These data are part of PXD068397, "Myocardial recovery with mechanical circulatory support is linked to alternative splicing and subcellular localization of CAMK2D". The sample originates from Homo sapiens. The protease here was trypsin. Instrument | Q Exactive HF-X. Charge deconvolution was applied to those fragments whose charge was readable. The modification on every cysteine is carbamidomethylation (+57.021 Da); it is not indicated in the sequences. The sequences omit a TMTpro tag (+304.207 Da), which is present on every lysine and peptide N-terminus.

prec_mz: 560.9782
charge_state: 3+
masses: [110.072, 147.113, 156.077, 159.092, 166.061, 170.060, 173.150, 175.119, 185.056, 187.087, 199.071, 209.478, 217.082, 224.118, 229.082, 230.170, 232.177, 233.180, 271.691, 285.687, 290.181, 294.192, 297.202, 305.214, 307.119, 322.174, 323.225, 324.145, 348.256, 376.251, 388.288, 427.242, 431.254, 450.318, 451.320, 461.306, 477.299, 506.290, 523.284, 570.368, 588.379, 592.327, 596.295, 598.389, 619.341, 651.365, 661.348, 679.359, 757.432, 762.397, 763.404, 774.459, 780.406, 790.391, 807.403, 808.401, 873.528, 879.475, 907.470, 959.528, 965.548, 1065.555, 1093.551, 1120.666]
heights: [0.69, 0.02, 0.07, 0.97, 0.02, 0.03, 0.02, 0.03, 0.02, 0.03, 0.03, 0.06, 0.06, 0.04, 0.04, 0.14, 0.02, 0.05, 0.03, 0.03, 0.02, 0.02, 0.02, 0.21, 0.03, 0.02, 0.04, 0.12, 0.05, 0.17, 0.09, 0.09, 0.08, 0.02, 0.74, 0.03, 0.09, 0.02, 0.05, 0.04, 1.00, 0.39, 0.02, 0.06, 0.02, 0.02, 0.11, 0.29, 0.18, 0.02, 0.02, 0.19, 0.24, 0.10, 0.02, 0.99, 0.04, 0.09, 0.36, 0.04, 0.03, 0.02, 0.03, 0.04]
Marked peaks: 451.320 -> y1; 588.379 -> y2; 774.459 -> y3; 873.528 -> y4; 376.251 -> b1; 477.299 -> b2; 592.327 -> b3; 679.359 -> b4; 808.401 -> b5; 907.470 -> b6; 1093.551 -> b7; 570.368 -> y2-H2O; 757.432 -> y3-NH3; 661.348 -> b4-H2O; 790.391 -> b5-H2O; 348.256 -> a1; 651.365 -> a4; 780.406 -> a5; 879.475 -> a6; 1065.555 -> a7; 199.071 -> TD-H2O internal; 217.082 -> TD internal; 324.145 -> WH internal; 110.072 -> immonium H; 159.092 -> immonium W; 305.214 -> intact tag
Proposed peptide: ATDSEVWHK (prob. 99%)
Modified residues: only the fixed ones; Molecular formula: C63[13C]14H119N15[15N]4O22; Calculated monoisotopic mass: 1679.9128 Da; Intensity explained: 83%; Bonds covered: 8 of 8; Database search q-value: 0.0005; Source protein: Titin (TTN, Q8WZ42); Taxon: Homo sapiens; Observed mass: 1679.913 Da; Residues whose order the peaks leave open: none